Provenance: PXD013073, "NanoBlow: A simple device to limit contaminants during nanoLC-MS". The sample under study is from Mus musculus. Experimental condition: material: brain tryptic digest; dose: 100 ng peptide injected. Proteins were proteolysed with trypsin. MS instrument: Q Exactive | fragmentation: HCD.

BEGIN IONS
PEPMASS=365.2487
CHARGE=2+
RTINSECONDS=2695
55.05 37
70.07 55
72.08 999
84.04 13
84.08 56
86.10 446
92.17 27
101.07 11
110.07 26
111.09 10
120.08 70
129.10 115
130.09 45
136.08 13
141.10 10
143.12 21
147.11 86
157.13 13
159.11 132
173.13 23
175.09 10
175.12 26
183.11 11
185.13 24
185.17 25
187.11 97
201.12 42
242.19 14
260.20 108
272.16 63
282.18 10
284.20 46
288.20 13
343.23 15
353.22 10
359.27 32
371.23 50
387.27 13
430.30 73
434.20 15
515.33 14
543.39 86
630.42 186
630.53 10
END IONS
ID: VSIAVIK
Probability: 99%
Formula: C34H64N8O9
Precursor error: +4.4 ppm
Explained intensity: 87%
Protein: Dual specificity mitogen-activated protein kinase kinase 1 (Map2k1, P31938)
Protein's organism: Mus musculus
Measured neutral mass: 728.483 Da
Assigned peaks: 72.08 V immonium; 84.08 K-NH3 immonium; 86.10 L/I immonium; 129.10 y1-H2O; 130.09 y1-NH3; 147.11 y1; 157.13 internal IA-CO; 159.11 a2; 173.13 internal SI-CO; 183.11 internal SI-H2O; 185.13 internal IA; 187.11 b2; 201.12 internal SI; 242.19 y2-H2O; 260.20 y2; 272.16 internal SIA; 282.18 b3-H2O; 284.20 internal IAV; 343.23 a4; 353.22 b4-H2O; 359.27 y3; 371.23 b4; 430.30 y4; 543.39 y5; 630.42 y6